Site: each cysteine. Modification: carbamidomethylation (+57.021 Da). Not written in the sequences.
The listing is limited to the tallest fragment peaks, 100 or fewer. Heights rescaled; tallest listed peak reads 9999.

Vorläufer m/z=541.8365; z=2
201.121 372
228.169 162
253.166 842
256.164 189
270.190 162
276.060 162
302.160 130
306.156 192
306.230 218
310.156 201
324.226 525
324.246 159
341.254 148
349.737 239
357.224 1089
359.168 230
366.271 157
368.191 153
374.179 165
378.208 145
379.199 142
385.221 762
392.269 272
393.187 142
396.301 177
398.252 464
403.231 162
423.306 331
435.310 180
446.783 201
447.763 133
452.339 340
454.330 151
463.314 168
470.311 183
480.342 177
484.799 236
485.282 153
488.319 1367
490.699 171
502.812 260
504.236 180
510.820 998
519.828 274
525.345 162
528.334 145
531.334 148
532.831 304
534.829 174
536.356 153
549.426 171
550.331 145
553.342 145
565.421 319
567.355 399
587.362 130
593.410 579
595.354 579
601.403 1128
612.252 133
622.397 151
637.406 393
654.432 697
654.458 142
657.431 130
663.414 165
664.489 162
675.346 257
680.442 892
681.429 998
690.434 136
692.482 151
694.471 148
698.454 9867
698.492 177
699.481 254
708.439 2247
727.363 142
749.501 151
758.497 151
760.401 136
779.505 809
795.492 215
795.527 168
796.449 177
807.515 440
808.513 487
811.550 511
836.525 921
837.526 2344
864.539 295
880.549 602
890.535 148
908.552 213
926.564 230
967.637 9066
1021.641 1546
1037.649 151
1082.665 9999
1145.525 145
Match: DLRPLLVTR
Confidence: very high
Elemental formula: C48H87N15O13
Intensity explained: 67%
Backbone bonds with an ion: 7 of 8
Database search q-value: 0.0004
Measured neutral mass: 1081.658 Da
Residues whose order the peaks leave open: L2-R3
Ion assignments: 201.121 -> a2 | 270.190 -> internal-LR | 324.226 -> internal-PLL | 349.737 -> y6^2 | 357.224 -> a3 | 368.191 -> b3-NH3 | 385.221 -> b3 | 470.311 -> y4-H2O | 488.319 -> y4 | 532.831 -> prec-H2O^2 | 595.354 -> b5 | 601.403 -> y5 | 680.442 -> y6-H2O | 681.429 -> y6-NH3 | 690.434 -> b6-H2O | 698.454 -> y6 | 708.439 -> b6 | 807.515 -> b7 | 837.526 -> y7-NH3 | 890.535 -> b8-H2O | 908.552 -> b8 | 967.637 -> y8 | 1082.665 -> prec

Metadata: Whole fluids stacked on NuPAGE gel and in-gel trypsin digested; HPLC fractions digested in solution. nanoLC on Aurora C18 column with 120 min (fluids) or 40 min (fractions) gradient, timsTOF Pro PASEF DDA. Enzymatic digestion was performed using trypsin. The experiment used timsTOF Pro as its mass spectrometer.